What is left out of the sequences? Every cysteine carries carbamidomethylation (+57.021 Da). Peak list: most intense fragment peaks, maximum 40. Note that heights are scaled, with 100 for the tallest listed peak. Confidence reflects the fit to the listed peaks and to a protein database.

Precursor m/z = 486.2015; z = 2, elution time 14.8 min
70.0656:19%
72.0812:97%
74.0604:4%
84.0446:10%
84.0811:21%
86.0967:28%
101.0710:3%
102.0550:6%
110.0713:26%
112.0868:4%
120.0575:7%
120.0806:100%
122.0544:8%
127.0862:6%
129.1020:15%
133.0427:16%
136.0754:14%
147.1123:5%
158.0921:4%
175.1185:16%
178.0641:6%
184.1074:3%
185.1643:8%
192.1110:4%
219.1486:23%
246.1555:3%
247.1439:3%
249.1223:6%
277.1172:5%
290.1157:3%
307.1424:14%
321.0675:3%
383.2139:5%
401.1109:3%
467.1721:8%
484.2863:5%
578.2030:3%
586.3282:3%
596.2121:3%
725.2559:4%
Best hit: VFEECCK - very likely
PTMs: only the fixed ones; Molecular formula: C40H62N10O14S2; From protein: Albumin (ALB, A0A6I9IHM8); Position in protein: 187-193; Taxon: Vicugna pacos; Peptide ends: one end was not made by the enzyme; Residues whose order the peaks leave open: V1-F2
Fragment matches: 72.0812 = immonium V, 84.0446 = immonium E-H2O, 84.0811 = immonium K-NH3, 102.0550 = immonium E, 120.0806 = immonium F, 129.1020 = y1-H2O, 133.0427 = immonium C(cam), 147.1123 = y1, 219.1486 = a2, 247.1439 = b2, 249.1223 = internal FE-CO, 277.1172 = internal FE, 290.1157 = y2-NH3, 307.1424 = y2, 321.0675 = internal CC, 467.1721 = y3, 578.2030 = y4-H2O, 596.2121 = y4, 725.2559 = y5

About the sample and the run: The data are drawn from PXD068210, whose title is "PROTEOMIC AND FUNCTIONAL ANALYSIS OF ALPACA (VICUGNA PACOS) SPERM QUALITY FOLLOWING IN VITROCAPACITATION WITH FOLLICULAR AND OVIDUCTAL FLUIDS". The sample was prepared from Vicugna pacos. Sample details: material: follicular fluid; time: preovulatory (7-9 mm follicles). Digestion: trypsin. Measured on Q Exactive (HCD).